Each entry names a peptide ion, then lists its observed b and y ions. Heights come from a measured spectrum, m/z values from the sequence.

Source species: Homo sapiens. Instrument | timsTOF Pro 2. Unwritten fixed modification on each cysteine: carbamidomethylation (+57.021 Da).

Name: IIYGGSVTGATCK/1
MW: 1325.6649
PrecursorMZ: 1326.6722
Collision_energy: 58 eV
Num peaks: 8
408.191 59 y3
536.250 25 y5
637.297 100 y6
736.366 89 y7
823.398 13 y8
919.488 12 b10
937.441 24 y10
1020.536 25 b11

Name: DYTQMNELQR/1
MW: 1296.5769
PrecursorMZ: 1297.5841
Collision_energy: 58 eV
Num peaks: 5
416.262 64 y3
545.304 52 y4
1019.494 86 y8
1123.472 57 b9
1182.557 100 y9

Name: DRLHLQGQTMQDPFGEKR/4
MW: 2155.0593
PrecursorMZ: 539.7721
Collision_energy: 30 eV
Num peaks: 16
272.135 10 b2
303.214 28 y2
385.219 12 b3
410.725 26 b7(2+)
474.754 98 b8(2+)
489.278 40 y4
522.278 56 b4
525.278 26 b9(2+)
590.798 80 b10(2+)
635.362 61 b5
636.346 18 y5
733.399 38 y6
820.442 25 b7
848.426 43 y7
948.501 69 b8
1049.549 100 b9

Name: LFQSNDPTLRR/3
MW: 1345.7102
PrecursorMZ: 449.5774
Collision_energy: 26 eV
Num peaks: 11
261.160 8 b2
321.706 100 y5(2+)
389.218 24 b3
444.304 18 y3
479.757 59 y8(2+)
543.786 99 y9(2+)
545.352 15 y4
617.320 97 y10(2+)
642.405 8 y5
958.506 45 y8
1086.565 7 y9

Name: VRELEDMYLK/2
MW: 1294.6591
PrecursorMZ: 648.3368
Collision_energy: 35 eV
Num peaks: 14
260.197 36 y2
385.219 9 b3
423.260 31 y3
498.303 15 b4
554.301 52 y4
627.346 25 b5
669.328 12 y5
742.373 100 b6
798.370 20 y6
873.413 60 b7
911.454 4 y7
1036.477 51 b8
1040.497 17 y8
1149.561 20 b9

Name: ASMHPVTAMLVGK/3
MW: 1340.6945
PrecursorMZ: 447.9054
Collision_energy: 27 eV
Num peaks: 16
303.203 46 y3
312.152 21 b6(2+)
416.287 14 y4
427.176 52 b4
458.270 28 y9(2+)
524.229 11 b5
526.800 100 y10(2+)
547.327 94 y5
618.364 10 y6
623.297 69 b6
719.412 39 y7
724.345 30 b7
795.382 30 b8
818.480 11 y8
915.533 40 y9
926.422 60 b9

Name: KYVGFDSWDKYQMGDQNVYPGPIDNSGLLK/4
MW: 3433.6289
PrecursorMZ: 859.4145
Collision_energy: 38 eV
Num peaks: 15
391.234 48 b3
478.774 100 y9(2+)
555.811 83 y11(2+)
631.377 15 y6
637.343 52 y12(2+)
746.404 56 y7
824.877 31 b13(2+)
956.541 35 y9
974.930 64 b16(2+)
1031.952 61 b17(2+)
1081.486 49 b18(2+)
1098.489 63 b9
1110.615 55 y11
1163.018 48 b19(2+)
1273.679 29 y12